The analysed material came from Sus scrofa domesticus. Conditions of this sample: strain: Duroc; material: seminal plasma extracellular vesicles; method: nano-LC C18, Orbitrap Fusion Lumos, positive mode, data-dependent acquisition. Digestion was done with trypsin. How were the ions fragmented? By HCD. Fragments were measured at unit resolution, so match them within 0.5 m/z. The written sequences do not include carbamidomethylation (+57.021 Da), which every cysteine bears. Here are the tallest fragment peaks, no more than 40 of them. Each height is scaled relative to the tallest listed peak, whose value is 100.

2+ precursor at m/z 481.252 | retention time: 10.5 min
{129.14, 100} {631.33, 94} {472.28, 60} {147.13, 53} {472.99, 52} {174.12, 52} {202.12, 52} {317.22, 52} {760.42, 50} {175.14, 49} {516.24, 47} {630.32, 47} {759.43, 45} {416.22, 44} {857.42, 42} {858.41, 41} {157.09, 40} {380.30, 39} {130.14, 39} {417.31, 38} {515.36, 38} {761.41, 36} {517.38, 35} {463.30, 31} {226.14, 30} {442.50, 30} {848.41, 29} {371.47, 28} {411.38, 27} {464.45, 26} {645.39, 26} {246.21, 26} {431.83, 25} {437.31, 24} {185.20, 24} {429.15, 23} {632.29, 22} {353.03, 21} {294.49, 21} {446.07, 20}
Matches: {"NSDQTVAVK": "99%"}
PTMs: none
Molecular formula: C39H68N12O16
Theoretical neutral mass: 960.4876 Da
Bond coverage: 7 of 8
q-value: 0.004
Species: Sus scrofa
Specificity: one end was not made by the enzyme
Residues the ladder does not order: N1-S2
Ions assigned:
{129.14, 100} [y1-18] {631.33, 94} [n/a] {472.28, 60} [precursor-18(2+)] {147.13, 53} [y1] {472.99, 52} [n/a] {174.12, 52} [a2] {202.12, 52} [b2] {317.22, 52} [y3] {760.42, 50} [y7] {175.14, 49} [n/a] {516.24, 47} [n/a] {630.32, 47} [n/a] {759.43, 45} [n/a] {416.22, 44} [y4] {857.42, 42} [n/a] {858.41, 41} [n/a] {157.09, 40} [n/a] {380.30, 39} [n/a] {130.14, 39} [n/a] {417.31, 38} [n/a] {515.36, 38} [n/a] {761.41, 36} [n/a] {517.38, 35} [y5] {463.30, 31} [n/a] {226.14, 30} [n/a] {442.50, 30} [n/a] {848.41, 29} [n/a] {371.47, 28} [n/a] {411.38, 27} [n/a] {464.45, 26} [n/a] {645.39, 26} [y6] {246.21, 26} [y2] {431.83, 25} [n/a] {437.31, 24} [n/a] {185.20, 24} [b2-17] {429.15, 23} [n/a] {632.29, 22} [n/a] {353.03, 21} [n/a] {294.49, 21} [n/a] {446.07, 20} [n/a]